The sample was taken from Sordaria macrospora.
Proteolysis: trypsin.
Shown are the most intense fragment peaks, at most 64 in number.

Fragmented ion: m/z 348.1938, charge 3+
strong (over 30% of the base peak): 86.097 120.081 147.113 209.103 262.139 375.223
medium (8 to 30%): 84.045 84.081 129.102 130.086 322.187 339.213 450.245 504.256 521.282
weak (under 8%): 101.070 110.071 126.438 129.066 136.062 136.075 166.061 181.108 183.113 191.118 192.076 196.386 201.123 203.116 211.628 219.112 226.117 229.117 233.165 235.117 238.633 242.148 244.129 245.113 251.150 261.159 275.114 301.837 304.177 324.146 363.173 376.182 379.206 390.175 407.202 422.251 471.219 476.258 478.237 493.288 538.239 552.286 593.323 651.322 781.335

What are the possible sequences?
1. AHLQAFIDK 0.99

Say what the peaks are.
84.045 [immonium Q-NH3] | 84.081 [immonium K-NH3] | 86.097 [immonium L/I] | 101.070 [immonium Q] | 110.071 [immonium H] | 120.081 [immonium F] | 129.102 [y1-H2O] | 130.086 [y1-NH3] | 147.113 [y1] | 181.108 [a2] | 191.118 [int(AF-CO)] | 201.123 [int(ID-CO)] | 209.103 [b2] | 219.112 [int(AF)] | 229.117 [int(ID)] | 233.165 [int(FI-CO)] | 242.148 [int(LQ)] | 244.129 [y2-H2O] | 245.113 [y2-NH3] | 251.150 [int(HL)] | 261.159 [int(FI)] | 262.139 [y2] | 304.177 [b3-H2O] | 322.187 [b3] | 375.223 [y3] | 379.206 [int(HLQ)] | 422.251 [a4] | 450.245 [b4] | 493.288 [a5] | 504.256 [b5-NH3] | 521.282 [b5] | 593.323 [y5] | 651.322 [b6-NH3]